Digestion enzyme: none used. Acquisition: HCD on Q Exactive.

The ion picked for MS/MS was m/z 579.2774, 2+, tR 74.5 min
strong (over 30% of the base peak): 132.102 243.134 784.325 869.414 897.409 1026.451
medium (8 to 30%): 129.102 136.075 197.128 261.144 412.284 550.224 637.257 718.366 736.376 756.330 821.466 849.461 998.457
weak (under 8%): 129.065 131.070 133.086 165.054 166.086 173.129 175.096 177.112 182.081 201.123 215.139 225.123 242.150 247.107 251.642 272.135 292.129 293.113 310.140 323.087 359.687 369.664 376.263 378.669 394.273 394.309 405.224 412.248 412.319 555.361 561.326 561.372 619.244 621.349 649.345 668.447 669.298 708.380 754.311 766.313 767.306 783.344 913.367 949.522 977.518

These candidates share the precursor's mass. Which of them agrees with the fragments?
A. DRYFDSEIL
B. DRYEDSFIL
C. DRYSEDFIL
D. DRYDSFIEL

Best fit: D

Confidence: very strong, 99%
Marked peaks: y1 (132.102) | immonium Y (136.075) | y2-18 (243.134) | y2 (261.144) | b2 (272.135) | b4 (550.224) | b5-18 (619.244) | b5 (637.257) | a6 (756.330) | b6-18 (766.313) | b6 (784.325) | a7 (869.414) | b7 (897.409) | a8 (998.457) | b8 (1026.451)